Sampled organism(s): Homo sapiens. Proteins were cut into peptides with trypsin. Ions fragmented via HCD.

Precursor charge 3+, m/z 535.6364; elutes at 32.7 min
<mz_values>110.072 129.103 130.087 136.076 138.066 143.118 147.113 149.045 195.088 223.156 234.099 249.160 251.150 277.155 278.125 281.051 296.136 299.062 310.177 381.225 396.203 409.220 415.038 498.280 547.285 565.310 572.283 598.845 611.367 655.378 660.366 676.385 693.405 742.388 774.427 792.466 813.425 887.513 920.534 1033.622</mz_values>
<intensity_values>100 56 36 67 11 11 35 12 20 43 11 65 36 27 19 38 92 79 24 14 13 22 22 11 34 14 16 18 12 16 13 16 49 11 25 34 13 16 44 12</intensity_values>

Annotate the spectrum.
147.113	y1
310.177	y2
693.405	y5
792.466	y6
920.534	y8
1033.622	y9
598.845	y10²⁺
296.136	b3
409.220	b4
572.283	b5
742.388	b7
813.425	b8
129.103	y1-H2O
130.087	y1-NH3
676.385	y5-NH3
278.125	b3-H2O
381.225	a4
195.088	int. GH
223.156	int. HI-CO
249.160	int. IY-CO
251.150	int. HI
277.155	int. IY
110.072	immonium H
136.076	immonium Y

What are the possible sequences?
{"TGHIYLGAVNRIYK": "99%"}

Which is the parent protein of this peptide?
Plexin-A4 (PLXNA4, Q9HCM2), residues 60 to 73.

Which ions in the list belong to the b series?
b3, b4, b5, b7 and b8.